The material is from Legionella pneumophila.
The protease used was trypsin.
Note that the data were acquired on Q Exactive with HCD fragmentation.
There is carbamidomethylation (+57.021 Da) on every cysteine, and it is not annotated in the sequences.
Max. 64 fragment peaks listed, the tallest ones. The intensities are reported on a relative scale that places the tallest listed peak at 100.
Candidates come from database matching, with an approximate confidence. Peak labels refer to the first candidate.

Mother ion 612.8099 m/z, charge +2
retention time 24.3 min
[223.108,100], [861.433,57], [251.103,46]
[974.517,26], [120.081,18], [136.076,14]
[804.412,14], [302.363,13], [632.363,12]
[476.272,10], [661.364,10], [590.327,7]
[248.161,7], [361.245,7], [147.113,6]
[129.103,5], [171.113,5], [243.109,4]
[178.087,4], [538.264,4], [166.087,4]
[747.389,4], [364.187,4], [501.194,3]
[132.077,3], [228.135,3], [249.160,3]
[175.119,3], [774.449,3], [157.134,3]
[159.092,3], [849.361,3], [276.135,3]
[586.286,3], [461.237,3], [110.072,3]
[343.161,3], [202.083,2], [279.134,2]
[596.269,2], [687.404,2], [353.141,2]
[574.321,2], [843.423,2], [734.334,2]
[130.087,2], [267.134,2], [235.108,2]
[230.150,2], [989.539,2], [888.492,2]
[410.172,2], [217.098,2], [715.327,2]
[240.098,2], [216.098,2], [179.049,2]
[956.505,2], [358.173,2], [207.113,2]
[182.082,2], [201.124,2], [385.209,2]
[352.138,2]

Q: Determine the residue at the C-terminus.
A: That is lysine (K).

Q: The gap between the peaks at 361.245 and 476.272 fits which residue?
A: The gap is 115.027, which matches asparagine (N) with deamidation, residue mass 115.027.

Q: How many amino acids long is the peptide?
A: The peptide has 12 residues.

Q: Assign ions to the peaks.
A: 129.103 = y1-H2O, 130.087 = y1-NH3, 136.076 = imm Y, 147.113 = y1, 171.113 = int. LG, 223.108 = a2, 228.135 = int. LGG, 230.150 = y2-H2O, 248.161 = y2, 251.103 = b2, 343.161 = int. LGGD, 361.245 = y3, 364.187 = b3, 385.209 = int. GVN(+0.98)I, 476.272 = y4, 632.363 = y6, 747.389 = y7, 804.412 = y8, 843.423 = y9-H2O, 861.433 = y9, 956.505 = y10-H2O, 974.517 = y10

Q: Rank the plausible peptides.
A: SYLGGDGVN(+0.98)ITK, high

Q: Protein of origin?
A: Outer membrane beta-barrel protein (O6C86_01970, A0AAP3HBY8), residues 228 to 239; it is shared, with other genes numbering 5.